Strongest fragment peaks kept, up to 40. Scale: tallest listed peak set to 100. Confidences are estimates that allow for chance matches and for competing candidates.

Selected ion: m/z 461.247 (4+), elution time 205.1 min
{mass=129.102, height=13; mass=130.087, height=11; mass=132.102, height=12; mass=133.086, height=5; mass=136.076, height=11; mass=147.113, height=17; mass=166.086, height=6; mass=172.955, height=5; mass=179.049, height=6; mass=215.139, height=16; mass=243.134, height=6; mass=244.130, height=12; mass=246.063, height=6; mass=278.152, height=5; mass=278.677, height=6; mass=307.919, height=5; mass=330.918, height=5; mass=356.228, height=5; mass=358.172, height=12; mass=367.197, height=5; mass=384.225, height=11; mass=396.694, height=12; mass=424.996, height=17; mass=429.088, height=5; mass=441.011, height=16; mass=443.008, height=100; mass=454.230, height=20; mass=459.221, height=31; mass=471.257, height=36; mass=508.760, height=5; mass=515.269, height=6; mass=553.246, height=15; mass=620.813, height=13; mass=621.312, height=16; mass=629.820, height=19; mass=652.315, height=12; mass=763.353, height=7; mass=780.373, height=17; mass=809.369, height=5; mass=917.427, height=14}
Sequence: DKNIIELVHQVSMGMK (prob. 99%)
Modifications: none | Formula: C79H136N22O24S2 | Theoretical neutral mass: 1840.9539 Da | Matched intensity: 56% | Cleavages seen: 11 of 15 | Protein: Tyrosine-protein kinase SYK (SYK, P43405) | Organism: Homo sapiens | Observed mass: 1840.959 Da | Order not fixed by the main ion series: D1-K2, E6-L7, S12-G14
Fragment annotation:
{mass=129.102, height=13 [y1-H2O]; mass=130.087, height=11 [y1-NH3]; mass=132.102, height=12 [n/a]; mass=133.086, height=5 [n/a]; mass=136.076, height=11 [n/a]; mass=147.113, height=17 [y1]; mass=166.086, height=6 [n/a]; mass=172.955, height=5 [n/a]; mass=179.049, height=6 [n/a]; mass=215.139, height=16 [internal IE-CO]; mass=243.134, height=6 [internal IE]; mass=244.130, height=12 [b2]; mass=246.063, height=6 [n/a]; mass=278.152, height=5 [y2]; mass=278.677, height=6 [n/a]; mass=307.919, height=5 [n/a]; mass=330.918, height=5 [n/a]; mass=356.228, height=5 [internal KNI]; mass=358.172, height=12 [b3]; mass=367.197, height=5 [n/a]; mass=384.225, height=11 [n/a]; mass=396.694, height=12 [n/a]; mass=424.996, height=17 [n/a]; mass=429.088, height=5 [n/a]; mass=441.011, height=16 [n/a]; mass=443.008, height=100 [n/a]; mass=454.230, height=20 [b4-NH3]; mass=459.221, height=31 [y8++]; mass=471.257, height=36 [b4]; mass=508.760, height=5 [y9++]; mass=515.269, height=6 [n/a]; mass=553.246, height=15 [y5]; mass=620.813, height=13 [y11-H2O++]; mass=621.312, height=16 [y11-NH3++]; mass=629.820, height=19 [y11++]; mass=652.315, height=12 [y6]; mass=763.353, height=7 [y7-NH3]; mass=780.373, height=17 [y7]; mass=809.369, height=5 [n/a]; mass=917.427, height=14 [y8]}

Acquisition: Organism(s): Homo sapiens. Experimental condition: material: peripheral blood mononuclear cell nuclear extract; treatment: none (nuclear proteome); extract: nuclear extract, FASP digest; method: label-free, UPS2 spike-in. Digestion was done with trypsin. The fragments were produced by HCD.